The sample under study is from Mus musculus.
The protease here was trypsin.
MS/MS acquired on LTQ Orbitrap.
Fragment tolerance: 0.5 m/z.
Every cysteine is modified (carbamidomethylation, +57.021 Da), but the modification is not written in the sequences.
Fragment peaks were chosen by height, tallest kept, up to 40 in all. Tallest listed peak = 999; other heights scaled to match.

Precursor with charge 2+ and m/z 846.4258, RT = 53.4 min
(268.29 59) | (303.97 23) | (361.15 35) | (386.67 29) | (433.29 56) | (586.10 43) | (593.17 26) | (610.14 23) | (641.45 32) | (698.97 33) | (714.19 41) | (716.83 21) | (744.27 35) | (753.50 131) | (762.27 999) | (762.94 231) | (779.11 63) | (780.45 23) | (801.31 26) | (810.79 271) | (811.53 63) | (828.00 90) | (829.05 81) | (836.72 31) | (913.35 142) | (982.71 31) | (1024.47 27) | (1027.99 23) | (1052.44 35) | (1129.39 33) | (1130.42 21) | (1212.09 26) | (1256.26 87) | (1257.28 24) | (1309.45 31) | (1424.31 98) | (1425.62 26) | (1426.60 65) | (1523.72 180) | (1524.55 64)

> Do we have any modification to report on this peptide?
Yes. To report: a heavy SILAC label on R16.

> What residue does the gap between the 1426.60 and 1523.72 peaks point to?
They sit 97.12 apart, and that matches proline (P) (residue mass 97.05).

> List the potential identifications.
APPPSLTDCIGTVDSR[Label:13C(6)], 99%

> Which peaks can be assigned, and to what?
268.29 = y(2) | 753.50 = y(7) or y(14)-H2O^2 | 762.27 = y(14)^2 | 779.11 = b(8) | 810.79 = y(15)^2 | 913.35 = y(8) | 1024.47 = a(10) | 1052.44 = b(10) | 1129.39 = y(10) | 1130.42 = y(10) 13C | 1309.45 = b(13) | 1424.31 = b(14) | 1426.60 = y(13) | 1523.72 = y(14) | 1524.55 = y(14) 13C

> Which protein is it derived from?
Charged multivesicular body protein 5 (Chmp5, Q9D7S9), residues 12 to 27.

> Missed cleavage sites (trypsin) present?
No missed cleavages.